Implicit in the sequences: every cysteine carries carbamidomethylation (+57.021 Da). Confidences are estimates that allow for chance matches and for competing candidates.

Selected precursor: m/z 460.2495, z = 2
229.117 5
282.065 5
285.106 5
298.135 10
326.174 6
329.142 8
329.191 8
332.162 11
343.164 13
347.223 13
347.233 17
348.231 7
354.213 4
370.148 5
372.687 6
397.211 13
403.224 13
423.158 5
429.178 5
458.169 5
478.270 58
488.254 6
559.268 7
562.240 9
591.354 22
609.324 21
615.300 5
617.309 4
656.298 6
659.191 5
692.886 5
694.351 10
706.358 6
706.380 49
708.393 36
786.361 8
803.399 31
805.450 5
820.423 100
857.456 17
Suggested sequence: VNDIMSIK 99%
Elemental formula: C39H70N10O13S
Calculated mass: 918.4845 Da
Intensity explained: 55%
Bonds covered: 5 of 7
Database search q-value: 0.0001
Protein's organism: Caulobacter vibrioides
Neutral mass: 918.484 Da
Residues whose order the peaks leave open: S6-K8
Fragment assignments:
- y3, 347.233
- y4, 478.270
- y5, 591.354
- y6, 706.380
- y7, 820.423
- b3, 329.142
- y7-NH3, 803.399
- internal-DI, 229.117
- internal-IMS, 332.162
- internal-NDI, 343.164

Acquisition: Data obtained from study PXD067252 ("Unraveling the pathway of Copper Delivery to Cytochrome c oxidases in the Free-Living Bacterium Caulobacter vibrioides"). The biological source of the sample is Caulobacter vibrioides NA1000. Sample conditions: strain: NA1000; material: whole cells. The protein sample was treated with trypsin for digestion. Run on timsTOF Pro.